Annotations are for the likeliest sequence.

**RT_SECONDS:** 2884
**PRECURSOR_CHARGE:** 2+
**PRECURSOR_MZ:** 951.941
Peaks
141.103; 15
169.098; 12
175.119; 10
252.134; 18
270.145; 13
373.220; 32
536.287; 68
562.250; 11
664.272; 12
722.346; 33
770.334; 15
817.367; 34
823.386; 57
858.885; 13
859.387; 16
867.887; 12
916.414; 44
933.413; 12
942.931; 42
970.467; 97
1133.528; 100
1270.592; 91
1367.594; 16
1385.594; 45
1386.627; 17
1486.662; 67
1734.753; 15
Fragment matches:
mz,ion
141.103,a2
169.098,b2
175.119,y1
252.134,b3-H2O
270.145,b3
373.220,y3
536.287,y4
562.250,int(PTFTD)
722.346,y6
770.334,b7
817.367,y13(2+)
823.386,y7
858.885,y14-H2O(2+)
859.387,y14-NH3(2+)
867.887,y14(2+)
916.414,y15(2+)
933.413,b8
942.931,p-H2O(2+)
970.467,y8
1133.528,y9
1270.592,y10
1367.594,b12
1385.594,y11
1486.662,y12
1734.753,y14
Leading candidate: APTFTDHYFTGEYPTR
Est. probability: 99%
Formula: C88H119N21O27; Monoisotopic mass: 1901.8584 Da; Explained intensity: 97%; From protein: Amidophosphoribosyltransferase (purF, Q57ES1); Species: Brucella abortus

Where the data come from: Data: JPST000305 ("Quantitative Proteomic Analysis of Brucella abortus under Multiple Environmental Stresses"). In terms of species, the sample is from Brucella abortus. Experimental condition: strain: 104-M; material: cells. Proteins were proteolysed with trypsin. The instrument in this experiment was Q Exactive.